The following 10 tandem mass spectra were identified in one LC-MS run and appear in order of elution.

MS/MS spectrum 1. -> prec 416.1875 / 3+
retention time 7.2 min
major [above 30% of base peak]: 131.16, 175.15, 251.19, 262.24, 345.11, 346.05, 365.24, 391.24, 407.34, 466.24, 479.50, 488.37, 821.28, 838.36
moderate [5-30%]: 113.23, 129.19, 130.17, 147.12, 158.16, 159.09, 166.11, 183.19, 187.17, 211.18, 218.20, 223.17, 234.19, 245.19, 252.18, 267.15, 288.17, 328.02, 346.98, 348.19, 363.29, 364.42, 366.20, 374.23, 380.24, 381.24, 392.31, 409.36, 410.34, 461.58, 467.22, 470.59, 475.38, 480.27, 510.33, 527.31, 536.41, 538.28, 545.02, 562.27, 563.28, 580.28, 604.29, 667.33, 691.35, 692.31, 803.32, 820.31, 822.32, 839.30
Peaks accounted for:
- 131.16: a2+
- 158.16: y1-NH3+
- 159.09: b2+
- 175.15: y1+
- 245.19: y2-NH3+
- 262.24: y2+
- 348.19: y3-NH3+
- 365.24: y3+
- 366.20: y3+ isotope
- 391.24: b7++ or b4-H2O+
- 410.34: precursor-H2O+++
- 466.24: y4+
- 467.22: y4+ isotope
- 488.37: y8++
- 538.28: b5+
- 545.02: y9++
- 563.28: y5-NH3+
- 580.28: y5+
- 667.33: b6+
- 692.31: y6-NH3+
- 838.36: y7+
- 839.30: y7+ isotope
Sequence: GTLHEENTCSR
Match confidence: 0.99
Molecular formula: C48H79N17O20S; Bonds covered: 9 of 10; Observed mass: 1245.541 Da

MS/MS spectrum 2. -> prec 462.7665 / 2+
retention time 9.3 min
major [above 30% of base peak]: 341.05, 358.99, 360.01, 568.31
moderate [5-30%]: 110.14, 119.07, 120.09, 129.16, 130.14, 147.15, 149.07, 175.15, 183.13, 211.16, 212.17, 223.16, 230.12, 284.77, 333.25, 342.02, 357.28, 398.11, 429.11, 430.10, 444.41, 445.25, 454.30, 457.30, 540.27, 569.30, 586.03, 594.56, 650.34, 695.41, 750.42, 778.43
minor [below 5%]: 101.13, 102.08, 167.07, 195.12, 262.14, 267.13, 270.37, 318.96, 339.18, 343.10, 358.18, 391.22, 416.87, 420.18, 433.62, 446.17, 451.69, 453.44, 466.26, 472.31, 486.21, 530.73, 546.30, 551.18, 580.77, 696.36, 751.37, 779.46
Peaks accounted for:
- 129.16: a1+ or y1-H2O+
- 130.14: y1-NH3+
- 147.15: y1+
- 211.16: b2-NH3+
- 284.77: y5++ or b5++
- 357.28: y3+ or b3+
- 540.27: a5+
- 568.31: y5+ or b5+
- 750.42: y7-H2O+ or a7+
- 778.43: b7+
- 779.46: b7+ isotope
Sequence: RAEPNPLK
Match confidence: 0.98
Molecular formula: C40H69N13O12; Bonds covered: 1 of 7; Observed mass: 923.518 Da

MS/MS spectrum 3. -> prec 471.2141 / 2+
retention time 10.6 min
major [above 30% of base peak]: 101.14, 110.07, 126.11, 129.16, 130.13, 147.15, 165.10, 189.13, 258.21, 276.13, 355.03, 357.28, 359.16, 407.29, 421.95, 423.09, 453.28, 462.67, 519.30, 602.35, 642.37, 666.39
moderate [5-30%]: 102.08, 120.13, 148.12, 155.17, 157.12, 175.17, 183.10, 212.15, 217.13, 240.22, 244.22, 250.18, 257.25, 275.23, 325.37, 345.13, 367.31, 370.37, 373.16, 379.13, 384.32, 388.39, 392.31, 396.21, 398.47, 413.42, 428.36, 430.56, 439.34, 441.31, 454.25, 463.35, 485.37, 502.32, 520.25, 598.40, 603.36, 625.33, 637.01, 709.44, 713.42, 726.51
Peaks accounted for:
- 120.13: imm(F)
- 129.16: y1-H2O+
- 147.15: y1+
- 258.21: b2-H2O+ or y2-NH3+
- 275.23: y2+
- 276.13: b2+
- 519.30: y4+
- 666.39: y5+
Sequence: M(+15.99)QM(+15.99)PFQK
Match confidence: 0.99
Molecular formula: C40H64N10O12S2; Bonds covered: 4 of 6; Observed mass: 940.414 Da

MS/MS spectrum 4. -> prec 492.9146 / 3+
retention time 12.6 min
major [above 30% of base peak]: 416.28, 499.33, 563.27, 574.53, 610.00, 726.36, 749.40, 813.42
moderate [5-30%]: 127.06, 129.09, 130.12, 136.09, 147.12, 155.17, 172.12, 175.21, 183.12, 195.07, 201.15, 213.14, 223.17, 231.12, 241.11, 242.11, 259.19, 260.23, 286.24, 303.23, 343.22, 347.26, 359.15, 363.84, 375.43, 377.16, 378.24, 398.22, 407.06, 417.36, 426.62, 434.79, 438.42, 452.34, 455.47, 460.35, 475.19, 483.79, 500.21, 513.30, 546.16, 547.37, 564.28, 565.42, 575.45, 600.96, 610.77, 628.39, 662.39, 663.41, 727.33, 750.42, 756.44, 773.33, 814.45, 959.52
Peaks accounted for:
- 129.09: y1-H2O+
- 147.12: y1+
- 241.11: b2-H2O+
- 259.19: b2+
- 347.26: y3+
- 460.35: y4+
- 546.16: y11++
- 574.53: y12++
- 610.00: y13++
Sequence: EEAGGREGGSSLSIK
Match confidence: 0.99
Molecular formula: C59H101N19O25; Bonds covered: 6 of 14; Observed mass: 1475.722 Da

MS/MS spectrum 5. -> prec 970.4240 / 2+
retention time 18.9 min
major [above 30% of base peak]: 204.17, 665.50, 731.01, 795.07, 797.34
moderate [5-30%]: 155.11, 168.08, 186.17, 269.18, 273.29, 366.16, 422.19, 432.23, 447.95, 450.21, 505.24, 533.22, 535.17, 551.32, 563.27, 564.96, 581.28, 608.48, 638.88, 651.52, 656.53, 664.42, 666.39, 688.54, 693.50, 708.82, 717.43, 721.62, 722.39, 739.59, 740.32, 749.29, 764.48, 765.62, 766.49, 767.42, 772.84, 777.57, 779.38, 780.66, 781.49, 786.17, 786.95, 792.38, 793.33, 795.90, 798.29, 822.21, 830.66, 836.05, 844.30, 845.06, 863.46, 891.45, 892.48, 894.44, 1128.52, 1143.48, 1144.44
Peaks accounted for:
- 155.11: b2+
- 422.19: a5+
- 432.23: b5-H2O+
- 450.21: b5+
- 563.27: b6-H2O+
- 581.28: b6+
- 665.50: b13++
- 731.01: b14++
- 779.38: b8-H2O+
- 795.07: b15++
- 797.34: b8+
- 798.29: b8+ isotope
- 894.44: b9+
- 1128.52: b11+
- 1143.48: y10+
- 1144.44: y10+ isotope
Sequence: GPGTHMSEPPHSNMQVYA
Match confidence: 0.99
Molecular formula: C82H122N24O27S2; Bonds covered: 9 of 17; Observed mass: 1938.833 Da

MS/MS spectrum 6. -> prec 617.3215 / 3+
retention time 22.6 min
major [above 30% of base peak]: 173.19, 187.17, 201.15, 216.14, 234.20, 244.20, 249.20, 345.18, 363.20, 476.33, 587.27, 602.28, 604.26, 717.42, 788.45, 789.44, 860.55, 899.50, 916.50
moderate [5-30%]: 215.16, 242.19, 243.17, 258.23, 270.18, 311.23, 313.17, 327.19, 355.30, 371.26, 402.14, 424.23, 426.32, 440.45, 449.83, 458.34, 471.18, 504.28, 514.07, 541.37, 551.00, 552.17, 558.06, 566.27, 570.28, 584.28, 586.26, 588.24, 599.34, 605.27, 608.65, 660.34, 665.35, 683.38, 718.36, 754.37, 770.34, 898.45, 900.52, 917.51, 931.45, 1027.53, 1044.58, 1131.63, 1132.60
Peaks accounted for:
- 173.19: a2+
- 201.15: b2+
- 234.20: y2+
- 270.18: b3-H2O+
- 363.20: y3+
- 371.26: b4-H2O+
- 458.34: b5-H2O+ or y4-H2O+
- 476.33: y4+
- 566.27: y10++
- 587.27: y5-NH3+
- 602.28: b7-H2O+
- 604.26: y5+
- 605.27: y5+ isotope
- 717.42: y6+
- 718.36: y6+ isotope
- 788.45: y7+
- 789.44: y7+ isotope
- 899.50: y8-NH3+
- 900.52: y8-NH3+ isotope
- 916.50: y8+
- 917.51: y8+ isotope
- 1027.53: y9-NH3+
- 1044.58: y9+
- 1131.63: y10+
- 1132.60: y10+ isotope
Sequence: ISSTSGSVSQQALQLESK
Match confidence: 0.99
Molecular formula: C76H132N22O31; Bonds covered: 10 of 17; Observed mass: 1848.943 Da

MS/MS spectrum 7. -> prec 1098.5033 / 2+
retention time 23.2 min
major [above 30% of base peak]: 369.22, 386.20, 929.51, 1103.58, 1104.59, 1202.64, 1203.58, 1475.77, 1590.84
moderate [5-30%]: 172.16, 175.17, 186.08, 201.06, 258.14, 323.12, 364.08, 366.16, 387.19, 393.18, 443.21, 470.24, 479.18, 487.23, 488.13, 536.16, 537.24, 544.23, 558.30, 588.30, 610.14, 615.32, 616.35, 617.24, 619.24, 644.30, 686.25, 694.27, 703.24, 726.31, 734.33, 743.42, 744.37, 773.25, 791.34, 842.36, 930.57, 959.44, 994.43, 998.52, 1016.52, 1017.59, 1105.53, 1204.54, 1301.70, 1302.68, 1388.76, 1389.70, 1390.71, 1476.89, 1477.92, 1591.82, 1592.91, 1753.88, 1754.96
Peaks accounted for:
- 175.17: y1+
- 186.08: b2+
- 323.12: b4-NH3+
- 369.22: y4-NH3+
- 386.20: y4+
- 387.19: y4+ isotope
- 443.21: b5+
- 470.24: y5-NH3+
- 487.23: y5+
- 488.13: y5+ isotope
- 558.30: y6+
- 588.30: b6-H2O+
- 615.32: y7+
- 703.24: b7-H2O+
- 726.31: y8-NH3+
- 743.42: y8+
- 744.37: y8+ isotope
- 791.34: b8-NH3+
- 842.36: y9+
- 929.51: y10+
- 930.57: y10+ isotope
- 994.43: b10+
- 998.52: y11-H2O+
- 1016.52: y11+
- 1103.58: y12+
- 1104.59: y12+ isotope
- 1202.64: y13+
- 1203.58: y13+ isotope
- 1301.70: y14+
- 1302.68: y14+ isotope
- 1388.76: y15+
- 1389.70: y15+ isotope
- 1475.77: y16+
- 1476.89: y16+ isotope
- 1590.84: y17+
- 1591.82: y17+ isotope
- 1753.88: y18+
Sequence: GQGPCYDSSVVSSSVQGATPGGR
Match confidence: 0.99
Molecular formula: C89H142N28O35S; Bonds covered: 17 of 22; Observed mass: 2194.992 Da

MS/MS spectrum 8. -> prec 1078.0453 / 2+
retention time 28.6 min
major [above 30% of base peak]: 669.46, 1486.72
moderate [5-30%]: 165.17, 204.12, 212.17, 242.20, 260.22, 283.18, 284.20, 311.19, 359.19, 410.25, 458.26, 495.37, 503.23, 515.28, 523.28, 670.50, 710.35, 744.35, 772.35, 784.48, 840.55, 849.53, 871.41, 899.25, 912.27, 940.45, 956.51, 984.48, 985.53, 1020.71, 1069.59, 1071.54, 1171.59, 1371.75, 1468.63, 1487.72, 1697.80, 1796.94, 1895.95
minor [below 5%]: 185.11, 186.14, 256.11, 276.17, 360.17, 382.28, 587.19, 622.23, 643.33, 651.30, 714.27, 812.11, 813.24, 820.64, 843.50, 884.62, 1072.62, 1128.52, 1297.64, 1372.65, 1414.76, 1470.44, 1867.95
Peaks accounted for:
- 242.20: y2-H2O+
- 260.22: y2+
- 359.19: y3+
- 360.17: y3+ isotope
- 515.28: b4+ or y5+
- 643.33: b5+
- 669.46: y7+
- 670.50: y7+ isotope
- 744.35: a6+
- 772.35: b6+
- 784.48: y8+
- 843.50: a7+
- 849.53: y17++ or b16++
- 871.41: b7+
- 956.51: a8+
- 984.48: b8+
- 985.53: b8+ isotope
- 1020.71: y19++
- 1071.54: b9+
- 1072.62: b9+ isotope
- 1128.52: b10+
- 1171.59: y12+
- 1371.75: b12+
- 1372.65: b12+ isotope
- 1468.63: b13-H2O+
- 1486.72: b13+
- 1487.72: b13+ isotope
- 1796.94: b17+
- 1867.95: a18+
- 1895.95: b18+
Sequence: DRWGQEVISGNEDPGGVVLK
Match confidence: 0.99
Molecular formula: C93H147N27O32; Bonds covered: 11 of 19; Observed mass: 2154.076 Da

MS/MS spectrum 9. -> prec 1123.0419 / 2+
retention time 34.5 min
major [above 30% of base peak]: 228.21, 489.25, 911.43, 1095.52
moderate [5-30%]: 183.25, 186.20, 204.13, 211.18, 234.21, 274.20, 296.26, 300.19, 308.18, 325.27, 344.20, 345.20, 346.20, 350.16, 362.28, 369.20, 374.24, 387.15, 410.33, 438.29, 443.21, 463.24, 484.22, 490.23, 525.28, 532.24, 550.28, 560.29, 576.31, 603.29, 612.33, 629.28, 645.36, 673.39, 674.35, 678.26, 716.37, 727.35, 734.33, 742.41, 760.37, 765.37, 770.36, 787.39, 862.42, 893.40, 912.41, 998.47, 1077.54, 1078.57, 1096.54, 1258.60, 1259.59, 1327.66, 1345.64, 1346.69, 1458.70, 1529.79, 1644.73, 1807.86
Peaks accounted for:
- 211.18: b2-NH3+
- 228.21: b2+
- 234.21: y2+
- 308.18: b3-NH3+
- 325.27: b3+
- 344.20: y3-H2O+
- 362.28: y3+
- 410.33: a4+
- 438.29: b4+
- 525.28: y4+
- 612.33: y5+
- 673.39: y12++
- 716.37: b6+
- 727.35: y6+
- 765.37: y14++
- 770.36: b7-NH3+
- 787.39: b7+
- 893.40: y8-H2O+
- 911.43: y8+
- 912.41: y8+ isotope
- 998.47: y9+
- 1077.54: y10-H2O+
- 1095.52: y10+
- 1096.54: y10+ isotope
- 1258.60: y11+
- 1259.59: y11+ isotope
- 1327.66: y12-H2O+
- 1345.64: y12+
- 1346.69: y12+ isotope
- 1458.70: y13+
- 1529.79: y14+
- 1644.73: y15+
- 1807.86: y16+
Sequence: INPIYDALSYPSPSDSYQSK
Match confidence: 0.99
Molecular formula: C101H149N23O35; Bonds covered: 16 of 19; Observed mass: 2244.069 Da

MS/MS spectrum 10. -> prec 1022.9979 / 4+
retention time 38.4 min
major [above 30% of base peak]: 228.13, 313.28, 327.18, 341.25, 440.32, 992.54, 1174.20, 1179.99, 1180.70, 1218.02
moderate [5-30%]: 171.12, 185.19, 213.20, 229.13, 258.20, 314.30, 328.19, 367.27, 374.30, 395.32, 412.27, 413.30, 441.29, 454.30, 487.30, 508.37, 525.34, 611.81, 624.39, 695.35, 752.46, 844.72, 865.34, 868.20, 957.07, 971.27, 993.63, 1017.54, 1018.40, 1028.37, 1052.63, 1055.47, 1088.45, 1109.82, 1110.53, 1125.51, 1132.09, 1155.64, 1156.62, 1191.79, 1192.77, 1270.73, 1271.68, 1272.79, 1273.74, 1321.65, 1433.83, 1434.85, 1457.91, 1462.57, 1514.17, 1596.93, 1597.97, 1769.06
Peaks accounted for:
- 171.12: b2+
- 228.13: b3+
- 258.20: y2-NH3+
- 341.25: b4+
- 374.30: y3+
- 412.27: a5+
- 440.32: b5+
- 441.29: b5+ isotope
- 487.30: y4+
- 624.39: y5+
- 695.35: y6+
- 992.54: y9+
- 993.63: y9+ isotope
- 1155.64: y10+
- 1156.62: y10+ isotope
- 1179.99: y30+++
- 1270.73: y11+
- 1271.68: y11+ isotope
- 1433.83: y12+
- 1434.85: y12+ isotope
- 1596.93: y13+ or y27-H2O++
- 1597.97: b28++
- 1769.06: y30++
Sequence: LGGIVLPNDGQCHLENNVYTMSHYYDYPSIAHLVQK
Match confidence: 0.90
Molecular formula: C183H274N48O55S2; Bonds covered: 14 of 35; Observed mass: 4087.962 Da

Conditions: The sample comes from Mus musculus. Peptides were generated by digestion with trypsin. MS/MS on Orbitrap Fusion Lumos, fragmentation by HCD. Fragment tolerance: 0.5 m/z.